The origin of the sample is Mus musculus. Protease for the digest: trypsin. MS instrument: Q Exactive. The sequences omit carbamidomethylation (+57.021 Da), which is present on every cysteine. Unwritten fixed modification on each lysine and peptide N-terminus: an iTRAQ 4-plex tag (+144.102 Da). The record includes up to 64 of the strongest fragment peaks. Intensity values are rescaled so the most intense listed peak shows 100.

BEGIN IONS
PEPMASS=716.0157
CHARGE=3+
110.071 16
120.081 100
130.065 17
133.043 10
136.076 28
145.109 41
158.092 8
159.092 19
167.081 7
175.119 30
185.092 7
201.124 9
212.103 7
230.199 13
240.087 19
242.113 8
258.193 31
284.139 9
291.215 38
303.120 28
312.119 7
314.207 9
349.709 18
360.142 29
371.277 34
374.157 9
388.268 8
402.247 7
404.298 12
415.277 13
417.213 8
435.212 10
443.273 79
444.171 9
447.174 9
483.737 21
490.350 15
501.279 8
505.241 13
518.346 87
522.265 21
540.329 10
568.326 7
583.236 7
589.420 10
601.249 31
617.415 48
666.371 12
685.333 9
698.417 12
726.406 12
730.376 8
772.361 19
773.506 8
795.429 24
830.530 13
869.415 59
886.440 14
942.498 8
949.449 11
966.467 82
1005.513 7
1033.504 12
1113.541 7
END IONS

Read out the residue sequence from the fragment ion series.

Precursor: m/z 716.0157; charge: 3+; neutral mass: 2145.025 Da.

Series: y; read from: C-terminus; start: water plus a proton (19.018):
y1 175.119: +156.101 = R
y 522.265: +347.146 = a gap, not read here
y 685.333: +163.068 = Y
y 772.361: +87.028 = S
y 869.415: +97.054 = P
y 966.467: +97.052 = P
y 1113.541: +147.074 = F
MH+ minus the last y ion: 1032.49 = a gap, not read here

In the b series, reading runs from the N-terminus and begins at a proton (1.007):
b1 258.193: +257.186 = L/I with the terminal +144.10
b3 443.273: +185.080 = a gap that fits A + N, or G + Q (order open)
b4 540.329: +97.056 = P
b5 726.406: +186.077 = W
b6 886.440: +160.034 = C(+57.02)
b7 1033.504: +147.064 = F

Sequence with mass gaps: L[gap 185.080]PWCFFPPSY[gap 347.146]R. Any L could be I.

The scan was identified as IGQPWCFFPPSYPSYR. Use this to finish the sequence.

GQ accounts for the 185.080 gap (calc. 185.080).
PSY accounts for the 347.146 gap (calc. 347.148).
The peptide's calculated mass is 2145.026 Da.

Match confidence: 99%
Annotated peaks: 120.081 (imm. F), 133.043 (imm. C(cam)), 136.076 (imm. Y), 145.109 (tag ion), 158.092 (y1-17), 159.092 (imm. W), 167.081 (internal-PS-18), 175.119 (y1), 185.092 (internal-PS), 230.199 (a1), 258.193 (b1), 284.139 (internal-PW), 415.277 (a3), 435.212 (y7^2), 443.273 (b3), 444.171 (internal-PWC), 483.737 (y8^2), 505.241 (y4-17), 522.265 (y4), 540.329 (b4), 685.333 (y5), 726.406 (b5), 772.361 (y6), 869.415 (y7), 886.440 (b6), 949.449 (y8-17), 966.467 (y8), 1005.513 (a7), 1033.504 (b7), 1113.541 (y9)